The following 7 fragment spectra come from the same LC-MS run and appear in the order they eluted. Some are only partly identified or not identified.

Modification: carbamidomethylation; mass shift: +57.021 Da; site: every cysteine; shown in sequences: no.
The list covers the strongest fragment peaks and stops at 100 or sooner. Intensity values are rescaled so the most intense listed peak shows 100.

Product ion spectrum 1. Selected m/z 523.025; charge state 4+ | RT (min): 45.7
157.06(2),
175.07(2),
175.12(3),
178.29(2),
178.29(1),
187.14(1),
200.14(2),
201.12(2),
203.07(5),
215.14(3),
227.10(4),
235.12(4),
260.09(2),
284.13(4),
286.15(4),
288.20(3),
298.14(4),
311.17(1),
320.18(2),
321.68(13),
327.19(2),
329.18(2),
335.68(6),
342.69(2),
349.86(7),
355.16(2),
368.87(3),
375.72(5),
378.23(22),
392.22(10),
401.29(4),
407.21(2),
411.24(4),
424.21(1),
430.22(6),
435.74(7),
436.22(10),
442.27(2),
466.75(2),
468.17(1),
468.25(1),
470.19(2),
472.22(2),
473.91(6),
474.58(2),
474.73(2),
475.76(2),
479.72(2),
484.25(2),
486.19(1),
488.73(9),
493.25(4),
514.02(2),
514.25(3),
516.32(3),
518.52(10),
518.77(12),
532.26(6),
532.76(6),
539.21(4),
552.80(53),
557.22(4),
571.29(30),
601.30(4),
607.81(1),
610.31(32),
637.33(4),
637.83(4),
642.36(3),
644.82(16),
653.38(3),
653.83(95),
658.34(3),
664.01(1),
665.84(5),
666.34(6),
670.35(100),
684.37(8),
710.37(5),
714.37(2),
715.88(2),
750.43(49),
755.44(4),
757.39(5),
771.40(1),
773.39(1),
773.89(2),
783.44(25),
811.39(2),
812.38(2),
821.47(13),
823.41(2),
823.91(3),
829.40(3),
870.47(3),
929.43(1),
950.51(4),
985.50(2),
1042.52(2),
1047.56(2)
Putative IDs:
1. VE[+14.0157]RGDVISDGPEAPHDILR | 45%
2. VER[+14.0157]GDVISDGPEAPHDILR | 25%
3. VERGD[+14.0157]VISDGPEAPHDILR | 20%
Annotation (first sequence): {"670.35": "b6", "653.83": "y12²⁺", "552.80": "y10²⁺", "750.43": "y6", "610.31": "y11²⁺", "571.29": "b5", "783.44": "b7", "644.82": "y12-H2O²⁺", "821.47": "y7", "518.77": "precursor-NH3⁴⁺", "392.22": "b7²⁺", "518.52": "precursor-H2O⁴⁺", "436.22": "y12³⁺", "435.74": "b8²⁺", "349.86": "y9³⁺", "473.91": "y13³⁺", "335.68": "b6²⁺", "375.72": "y6²⁺", "203.07": "int(SD)", "710.37": "y13²⁺", "411.24": "y7²⁺", "235.12": "int(PH)", "298.14": "int(PEA)", "286.15": "b5²⁺", "493.25": "b9²⁺", "950.51": "y8", "401.29": "y3", "227.10": "int(PE)", "284.13": "int(GPE)", "755.44": "a7", "516.32": "y4", "368.87": "y10³⁺", "653.38": "y5", "175.12": "y1", "642.36": "a6", "215.14": "a2", "870.47": "b8", "288.20": "y2", "355.16": "int(GPEA)", "466.75": "y8-H2O²⁺", "260.09": "int(SDG)", "327.19": "y5²⁺", "484.25": "b9-H2O²⁺", "475.76": "y8²⁺", "175.07": "int(SD-CO)", "1042.52": "b10", "1047.56": "y9", "407.21": "y11³⁺", "472.22": "int(E[+14.0157]RGD)", "201.12": "int(IS)", "985.50": "b9", "664.01": "y18³⁺"}

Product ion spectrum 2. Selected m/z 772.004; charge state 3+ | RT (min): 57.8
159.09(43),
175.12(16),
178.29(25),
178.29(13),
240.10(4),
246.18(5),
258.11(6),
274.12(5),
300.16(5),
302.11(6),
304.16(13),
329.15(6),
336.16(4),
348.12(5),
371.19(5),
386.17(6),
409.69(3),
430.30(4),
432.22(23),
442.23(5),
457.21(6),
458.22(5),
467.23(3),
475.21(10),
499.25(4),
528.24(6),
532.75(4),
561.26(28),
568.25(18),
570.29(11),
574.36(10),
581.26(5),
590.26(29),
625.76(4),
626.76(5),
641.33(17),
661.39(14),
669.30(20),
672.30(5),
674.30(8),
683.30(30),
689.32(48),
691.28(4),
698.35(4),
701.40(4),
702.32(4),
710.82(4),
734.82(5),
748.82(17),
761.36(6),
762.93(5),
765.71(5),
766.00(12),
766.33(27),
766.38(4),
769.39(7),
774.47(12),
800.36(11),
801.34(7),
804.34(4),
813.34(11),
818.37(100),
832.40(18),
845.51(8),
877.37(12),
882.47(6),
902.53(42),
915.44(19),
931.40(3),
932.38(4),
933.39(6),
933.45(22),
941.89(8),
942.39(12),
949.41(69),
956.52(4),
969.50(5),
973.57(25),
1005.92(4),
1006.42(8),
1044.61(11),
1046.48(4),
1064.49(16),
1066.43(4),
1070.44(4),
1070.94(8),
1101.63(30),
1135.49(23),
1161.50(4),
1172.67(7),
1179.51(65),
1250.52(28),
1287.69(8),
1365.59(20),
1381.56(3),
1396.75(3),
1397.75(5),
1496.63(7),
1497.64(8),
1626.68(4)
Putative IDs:
1. IGEVHD[-18.0106]GAATMDWMEQEQER | 80%
Annotation: {"818.37": "y6", "949.41": "y7", "1179.51": "b12", "689.32": "y5", "159.09": "immonium W", "683.30": "b13²⁺", "590.26": "b12²⁺", "561.26": "y4", "1250.52": "y9", "766.33": "precursor-NH3³⁺", "432.22": "y3", "1135.49": "y8", "933.45": "b10", "1365.59": "b13", "915.44": "b10-H2O", "832.40": "b9", "568.25": "y8²⁺", "748.82": "b14²⁺", "175.12": "y1", "1064.49": "b11", "304.16": "y2", "766.00": "precursor-H2O³⁺", "877.37": "b16²⁺", "942.39": "b17²⁺+i", "813.34": "b15²⁺", "800.36": "y6-H2O", "475.21": "y7²⁺", "674.30": "b13-H2O²⁺", "1006.42": "b18²⁺+i", "941.89": "b17²⁺", "1497.64": "b14+i", "1070.94": "b19²⁺+i", "801.34": "y6-NH3", "1496.63": "b14", "761.36": "b8", "386.17": "int(QEQ)", "258.11": "int(EQ)", "302.11": "int(DW)", "581.26": "b12-H2O²⁺", "672.30": "y5-NH3", "274.12": "int(DW-CO)", "300.16": "b3", "458.22": "b10-H2O²⁺", "348.12": "int(TMD)", "1070.44": "b19²⁺", "1005.92": "b18²⁺", "691.28": "y10²⁺", "532.75": "b11²⁺", "1161.50": "b12-H2O", "336.16": "y5-H2O²⁺", "932.38": "y7-NH3", "625.76": "y9²⁺", "240.10": "int(EQ-H2O)", "1046.48": "b11-H2O", "804.34": "b15-H2O²⁺", "467.23": "b10²⁺", "409.69": "y6²⁺", "931.40": "y7-H2O", "1381.56": "y10"}

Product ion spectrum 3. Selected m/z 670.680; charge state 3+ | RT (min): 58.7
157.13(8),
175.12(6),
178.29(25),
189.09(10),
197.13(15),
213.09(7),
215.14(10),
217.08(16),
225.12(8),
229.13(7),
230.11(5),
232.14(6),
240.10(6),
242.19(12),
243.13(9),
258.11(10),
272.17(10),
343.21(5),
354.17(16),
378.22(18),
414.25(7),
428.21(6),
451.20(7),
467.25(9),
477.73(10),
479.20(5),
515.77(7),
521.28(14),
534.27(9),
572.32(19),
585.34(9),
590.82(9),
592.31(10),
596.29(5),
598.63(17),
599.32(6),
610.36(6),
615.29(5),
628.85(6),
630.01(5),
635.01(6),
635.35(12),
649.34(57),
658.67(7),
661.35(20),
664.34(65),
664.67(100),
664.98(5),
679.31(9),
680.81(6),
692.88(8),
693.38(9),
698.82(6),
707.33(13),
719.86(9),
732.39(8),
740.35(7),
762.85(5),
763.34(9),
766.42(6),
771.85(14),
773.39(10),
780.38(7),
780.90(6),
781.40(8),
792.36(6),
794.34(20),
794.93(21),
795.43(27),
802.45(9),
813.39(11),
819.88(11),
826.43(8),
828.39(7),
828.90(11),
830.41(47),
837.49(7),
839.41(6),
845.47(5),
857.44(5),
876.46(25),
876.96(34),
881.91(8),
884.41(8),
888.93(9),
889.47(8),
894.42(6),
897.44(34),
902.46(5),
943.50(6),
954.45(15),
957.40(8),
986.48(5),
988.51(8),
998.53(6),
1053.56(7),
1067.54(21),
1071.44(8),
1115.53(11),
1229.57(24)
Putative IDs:
1. KADGINPEELLGNSSAAAPR | 99%
PTMs: none | Formula: C84H140N26O31 | Termini: one end was not made by the enzyme | Order not shown by the fragments: K1-N6, P7-E9, N13-S14, S15-A16
Annotation: {"664.67": "precursor-H2O³⁺", "830.41": "y9", "897.44": "y18-NH3²⁺", "1067.54": "b10", "572.32": "y6", "954.45": "b9", "813.39": "y9-NH3", "773.39": "y8", "272.17": "y2", "477.73": "b9²⁺", "719.86": "b14²⁺", "534.27": "b10²⁺", "590.82": "b11²⁺", "414.25": "y4", "943.50": "y10", "175.12": "y1", "599.32": "b6", "230.11": "int(SAA)", "343.21": "y3"}

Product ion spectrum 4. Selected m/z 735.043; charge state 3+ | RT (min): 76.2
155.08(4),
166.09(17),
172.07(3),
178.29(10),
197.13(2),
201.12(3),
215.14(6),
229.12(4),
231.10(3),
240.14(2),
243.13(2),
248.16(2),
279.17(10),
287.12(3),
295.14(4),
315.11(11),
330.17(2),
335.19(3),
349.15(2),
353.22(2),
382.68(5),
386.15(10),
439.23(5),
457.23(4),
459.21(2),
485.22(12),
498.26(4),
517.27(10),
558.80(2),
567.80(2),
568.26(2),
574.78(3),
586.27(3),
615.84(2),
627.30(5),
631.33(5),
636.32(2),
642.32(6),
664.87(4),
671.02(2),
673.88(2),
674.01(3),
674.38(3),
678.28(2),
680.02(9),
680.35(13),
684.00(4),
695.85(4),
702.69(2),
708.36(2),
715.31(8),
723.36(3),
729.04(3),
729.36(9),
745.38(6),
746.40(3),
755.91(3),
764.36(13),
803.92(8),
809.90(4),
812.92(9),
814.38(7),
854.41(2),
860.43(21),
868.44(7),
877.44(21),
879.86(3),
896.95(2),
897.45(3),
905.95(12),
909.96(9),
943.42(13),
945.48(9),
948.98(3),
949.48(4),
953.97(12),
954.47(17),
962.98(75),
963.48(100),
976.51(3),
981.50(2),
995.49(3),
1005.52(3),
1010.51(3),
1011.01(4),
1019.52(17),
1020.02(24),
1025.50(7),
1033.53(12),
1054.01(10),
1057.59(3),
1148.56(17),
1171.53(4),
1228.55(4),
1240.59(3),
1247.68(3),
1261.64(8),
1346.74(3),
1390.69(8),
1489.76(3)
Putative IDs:
1. ELGVNQDKHLIVYDEGNLF | 99%
PTMs: none | Formula: C99H151N25O32 | Termini: one end was not made by the enzyme | Order not shown by the fragments: E1-L2, G3-L10, Y13-D14
Annotation: {"963.48": "b17²⁺+i", "962.98": "b17²⁺", "1020.02": "b18²⁺+i", "877.44": "b15²⁺", "166.09": "y1", "1019.52": "b18²⁺", "954.47": "b17-NH3²⁺", "905.95": "b16²⁺", "953.97": "b17-H2O²⁺", "279.17": "y2", "729.36": "precursor-NH3³⁺", "812.92": "b14²⁺", "803.92": "b14-H2O²⁺", "868.44": "b15-H2O²⁺", "215.14": "a2", "1011.01": "b18-NH3²⁺", "664.87": "b12-H2O²⁺", "1346.74": "b12", "729.04": "precursor-H2O³⁺", "897.45": "b16-H2O²⁺+i", "1247.68": "b11", "746.40": "b13-H2O²⁺", "674.38": "b12²⁺+i", "1010.51": "b18-H2O²⁺", "243.13": "b2", "558.80": "b10-H2O²⁺", "673.88": "b12²⁺", "567.80": "b10²⁺", "896.95": "b16-H2O²⁺"}

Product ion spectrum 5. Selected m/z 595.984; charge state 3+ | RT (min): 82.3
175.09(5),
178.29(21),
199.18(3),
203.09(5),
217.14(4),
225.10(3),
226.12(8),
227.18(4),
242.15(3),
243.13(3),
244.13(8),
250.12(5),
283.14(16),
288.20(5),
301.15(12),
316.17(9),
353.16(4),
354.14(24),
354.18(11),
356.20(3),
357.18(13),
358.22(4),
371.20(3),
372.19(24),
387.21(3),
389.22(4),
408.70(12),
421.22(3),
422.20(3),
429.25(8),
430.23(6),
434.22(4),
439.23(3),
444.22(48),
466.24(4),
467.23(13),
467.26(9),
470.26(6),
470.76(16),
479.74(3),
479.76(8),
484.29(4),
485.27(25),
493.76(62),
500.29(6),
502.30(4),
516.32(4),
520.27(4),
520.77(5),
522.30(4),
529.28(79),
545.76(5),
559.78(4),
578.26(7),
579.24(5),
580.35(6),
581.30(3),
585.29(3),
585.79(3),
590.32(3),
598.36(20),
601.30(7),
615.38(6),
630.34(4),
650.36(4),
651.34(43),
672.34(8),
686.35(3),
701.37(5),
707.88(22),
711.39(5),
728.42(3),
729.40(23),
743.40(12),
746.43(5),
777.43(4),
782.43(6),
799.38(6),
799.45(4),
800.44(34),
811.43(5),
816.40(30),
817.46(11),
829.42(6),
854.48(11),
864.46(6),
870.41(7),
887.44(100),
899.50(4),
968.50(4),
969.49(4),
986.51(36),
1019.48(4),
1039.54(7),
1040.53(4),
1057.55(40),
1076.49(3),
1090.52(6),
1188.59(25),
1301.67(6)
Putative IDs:
1. NYRPVADAVAMLLAGN[-17.0265]K | 75%
Annotation: {"887.44": "b8", "529.28": "b10²⁺", "493.76": "b9²⁺", "444.22": "b8²⁺", "651.34": "b12²⁺", "1057.55": "b10", "986.51": "b9", "800.44": "y8", "816.40": "b7", "1188.59": "b11", "485.27": "y5", "372.19": "y4", "729.40": "y7", "707.88": "b13²⁺", "598.36": "y6", "283.14": "y3-H2O", "357.18": "int(VADA)", "301.15": "y3", "743.40": "b14²⁺", "408.70": "b7²⁺", "354.18": "y4-H2O", "316.17": "int(AML)", "226.12": "y2-H2O", "429.25": "int(AMLL)", "244.13": "y2", "1039.54": "b10-H2O", "870.41": "b8-NH3", "1301.67": "b12", "799.38": "b7-NH3", "203.09": "int(AM)", "250.12": "a2", "701.37": "b6", "175.09": "int(AM-CO)", "520.77": "b10-NH3²⁺", "899.50": "y9", "630.34": "b5", "1040.53": "b10-NH3", "227.18": "int(LL)", "520.27": "b10-H2O²⁺", "969.49": "b9-H2O+i", "434.22": "b3", "358.22": "int(MLL)", "968.50": "b9-H2O", "585.79": "b11-H2O²⁺", "242.15": "int(AVA)", "199.18": "int(LL-CO)"}

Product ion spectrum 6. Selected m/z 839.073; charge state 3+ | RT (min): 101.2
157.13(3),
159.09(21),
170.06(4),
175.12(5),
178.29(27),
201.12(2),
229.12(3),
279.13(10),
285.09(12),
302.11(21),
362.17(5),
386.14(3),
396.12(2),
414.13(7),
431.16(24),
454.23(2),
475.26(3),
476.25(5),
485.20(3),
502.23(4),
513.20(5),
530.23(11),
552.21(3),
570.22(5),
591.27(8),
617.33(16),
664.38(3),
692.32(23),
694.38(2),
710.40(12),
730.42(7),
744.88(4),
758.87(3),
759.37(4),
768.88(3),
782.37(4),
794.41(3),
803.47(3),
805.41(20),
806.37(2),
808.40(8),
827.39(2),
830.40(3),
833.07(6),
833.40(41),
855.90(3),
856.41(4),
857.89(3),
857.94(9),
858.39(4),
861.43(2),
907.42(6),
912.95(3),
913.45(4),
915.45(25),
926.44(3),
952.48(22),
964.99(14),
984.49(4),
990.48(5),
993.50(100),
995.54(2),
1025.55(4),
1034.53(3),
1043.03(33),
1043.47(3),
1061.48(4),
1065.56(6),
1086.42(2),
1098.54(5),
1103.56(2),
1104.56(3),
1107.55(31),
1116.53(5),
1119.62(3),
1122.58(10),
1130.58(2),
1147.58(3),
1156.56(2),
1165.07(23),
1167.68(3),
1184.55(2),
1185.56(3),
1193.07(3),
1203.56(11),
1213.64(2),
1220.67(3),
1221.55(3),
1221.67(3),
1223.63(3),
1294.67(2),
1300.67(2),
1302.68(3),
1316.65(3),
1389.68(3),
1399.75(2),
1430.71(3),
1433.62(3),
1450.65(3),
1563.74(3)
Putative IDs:
1. WDEVGVDVVAEATGLFLTDETAR with a sodium ion in place of a proton (+21.982 Da); the site is not settled | 90%
Annotation: {"993.50": "y19²⁺", "833.40": "precursor-NH3³⁺", "1043.03": "y20²⁺", "1107.55": "y21²⁺", "915.45": "y17²⁺", "431.16": "b3", "692.32": "y6", "1165.07": "y22²⁺", "952.48": "y8", "159.09": "immonium W", "302.11": "b2", "805.41": "y7", "964.99": "y18²⁺", "530.23": "b4", "1122.58": "y10", "857.94": "y16²⁺", "808.40": "y15²⁺", "591.27": "y5", "833.07": "precursor-H2O³⁺", "1065.56": "y9", "1098.54": "y21-H2O²⁺", "476.25": "y4", "175.12": "y1", "502.23": "a4", "984.49": "y19-H2O²⁺", "759.37": "y14²⁺+i", "758.87": "y14²⁺", "1450.65": "b14", "1563.74": "b15", "1221.55": "b11", "229.12": "int(EV)", "1223.63": "y11", "201.12": "int(EV-CO)", "1294.67": "y12"}

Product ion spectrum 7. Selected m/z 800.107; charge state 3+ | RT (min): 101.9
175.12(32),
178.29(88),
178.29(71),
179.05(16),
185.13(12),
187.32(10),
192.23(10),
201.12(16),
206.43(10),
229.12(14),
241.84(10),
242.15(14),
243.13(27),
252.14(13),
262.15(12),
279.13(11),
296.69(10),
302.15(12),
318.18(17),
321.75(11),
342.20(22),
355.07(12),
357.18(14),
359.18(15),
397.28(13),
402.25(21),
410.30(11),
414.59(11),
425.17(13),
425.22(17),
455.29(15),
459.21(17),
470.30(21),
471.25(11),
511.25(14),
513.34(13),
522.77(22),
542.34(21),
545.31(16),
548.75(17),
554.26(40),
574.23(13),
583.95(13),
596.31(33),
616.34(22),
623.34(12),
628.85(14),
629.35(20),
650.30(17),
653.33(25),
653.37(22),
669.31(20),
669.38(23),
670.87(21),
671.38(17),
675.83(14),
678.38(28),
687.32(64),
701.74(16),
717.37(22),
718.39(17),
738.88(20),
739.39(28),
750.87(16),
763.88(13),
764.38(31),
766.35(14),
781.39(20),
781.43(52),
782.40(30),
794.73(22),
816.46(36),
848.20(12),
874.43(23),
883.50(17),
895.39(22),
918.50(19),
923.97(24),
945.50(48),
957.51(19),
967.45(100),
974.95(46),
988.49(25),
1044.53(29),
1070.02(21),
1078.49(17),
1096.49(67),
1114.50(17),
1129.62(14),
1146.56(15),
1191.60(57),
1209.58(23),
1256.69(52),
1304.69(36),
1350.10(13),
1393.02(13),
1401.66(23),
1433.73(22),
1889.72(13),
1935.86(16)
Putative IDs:
1. ATFVVDPQGIIQAIEVTAE[+14.0157]GIGR | 40%
Annotation: {"945.50": "y9", "816.46": "y8", "175.12": "y1", "616.34": "y6", "402.25": "y4", "629.35": "y12²⁺", "883.50": "y17²⁺", "545.31": "y5", "1129.62": "y11", "302.15": "b3-H2O"}

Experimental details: The sample under study is from Escherichia coli. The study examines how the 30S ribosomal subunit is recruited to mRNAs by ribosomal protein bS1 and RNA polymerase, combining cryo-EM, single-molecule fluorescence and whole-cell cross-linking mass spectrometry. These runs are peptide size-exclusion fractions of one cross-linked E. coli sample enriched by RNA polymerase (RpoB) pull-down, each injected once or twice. Recorded for this sample: fraction: peptide SEC fraction 9. The proteins underwent trypsin digestion. Fragmentation: HCD; instrument: Orbitrap Fusion Lumos.